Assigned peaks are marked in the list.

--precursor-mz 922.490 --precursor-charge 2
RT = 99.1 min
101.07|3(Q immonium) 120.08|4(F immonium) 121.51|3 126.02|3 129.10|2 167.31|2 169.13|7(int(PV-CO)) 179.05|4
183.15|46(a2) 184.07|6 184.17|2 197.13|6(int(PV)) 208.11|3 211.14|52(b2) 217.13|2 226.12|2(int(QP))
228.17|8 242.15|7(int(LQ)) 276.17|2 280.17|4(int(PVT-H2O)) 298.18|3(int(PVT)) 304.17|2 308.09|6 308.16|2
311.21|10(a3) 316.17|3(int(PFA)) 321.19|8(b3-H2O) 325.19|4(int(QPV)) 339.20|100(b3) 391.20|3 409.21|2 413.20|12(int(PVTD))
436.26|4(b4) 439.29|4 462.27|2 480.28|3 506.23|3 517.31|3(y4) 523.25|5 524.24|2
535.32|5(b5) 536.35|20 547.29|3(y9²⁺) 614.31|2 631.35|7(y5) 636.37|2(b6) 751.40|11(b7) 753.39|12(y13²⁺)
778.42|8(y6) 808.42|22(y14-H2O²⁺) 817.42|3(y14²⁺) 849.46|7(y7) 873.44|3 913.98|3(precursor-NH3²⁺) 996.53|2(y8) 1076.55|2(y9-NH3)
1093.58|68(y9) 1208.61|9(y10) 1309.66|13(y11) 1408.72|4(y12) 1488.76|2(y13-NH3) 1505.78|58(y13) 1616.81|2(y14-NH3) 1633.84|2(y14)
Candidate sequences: {"PLQPVTDPFAFNRQTL": "99%"}
Modifications: none | Calculated mass: 1842.9628 Da | Intensity explained: 84% | Backbone bonds with an ion: 11 of 15 | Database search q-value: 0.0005 | Source protein: Protein transport protein Sec16A (Sec16a, E9QAT4) | Measured neutral mass: 1842.965 Da

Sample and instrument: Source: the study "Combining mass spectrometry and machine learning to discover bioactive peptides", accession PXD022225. Sample origin: Mus musculus. Recorded for this sample: material: liver; strain: C57BL/KS; genotype: Lepr db/+; health: lean control; time: age 15 weeks. These peptides were analyzed without prior protease digestion. Fragmentation | HCD.